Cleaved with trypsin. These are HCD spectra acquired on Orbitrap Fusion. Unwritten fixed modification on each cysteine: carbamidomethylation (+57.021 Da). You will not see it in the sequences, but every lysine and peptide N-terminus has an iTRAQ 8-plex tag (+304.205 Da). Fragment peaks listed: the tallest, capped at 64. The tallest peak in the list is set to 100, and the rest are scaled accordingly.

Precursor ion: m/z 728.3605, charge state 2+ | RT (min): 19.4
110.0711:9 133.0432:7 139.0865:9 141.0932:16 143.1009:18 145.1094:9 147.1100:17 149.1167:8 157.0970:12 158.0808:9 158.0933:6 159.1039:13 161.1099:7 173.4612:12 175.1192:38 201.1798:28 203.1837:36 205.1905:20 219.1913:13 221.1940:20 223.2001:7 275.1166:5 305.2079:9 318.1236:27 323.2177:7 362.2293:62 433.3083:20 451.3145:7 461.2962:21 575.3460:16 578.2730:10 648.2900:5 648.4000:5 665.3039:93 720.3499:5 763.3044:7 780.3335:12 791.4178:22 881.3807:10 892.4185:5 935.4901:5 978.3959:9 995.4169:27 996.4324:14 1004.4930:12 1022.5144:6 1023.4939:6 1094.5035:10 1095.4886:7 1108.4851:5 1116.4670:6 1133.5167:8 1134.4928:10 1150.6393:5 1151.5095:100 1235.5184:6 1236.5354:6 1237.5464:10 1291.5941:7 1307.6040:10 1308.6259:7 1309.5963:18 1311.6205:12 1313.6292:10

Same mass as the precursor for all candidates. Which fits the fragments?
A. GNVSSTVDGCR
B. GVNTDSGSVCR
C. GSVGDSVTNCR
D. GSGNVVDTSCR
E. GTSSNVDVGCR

It is B, GVNTDSGSVCR. b and y ion matches: 5 for A, 13 for B, 3 for C, 3 for D and 3 for E.

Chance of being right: 0.99
Annotation: 133.0432 is C(cam) immonium, 158.0933 is y(1)-NH3, 175.1192 is y(1), 318.1236 is y(2)-NH3, 362.2293 is b(1), 433.3083 is a(2), 461.2962 is b(2), 575.3460 is b(3), 578.2730 is y(5), 665.3039 is y(6), 763.3044 is y(7)-NH3, 780.3335 is y(7), 791.4178 is b(5), 881.3807 is y(8), 935.4901 is b(7), 978.3959 is y(9)-NH3, 995.4169 is y(9), 1004.4930 is b(8)-H2O, 1022.5144 is b(8), 1094.5035 is y(10)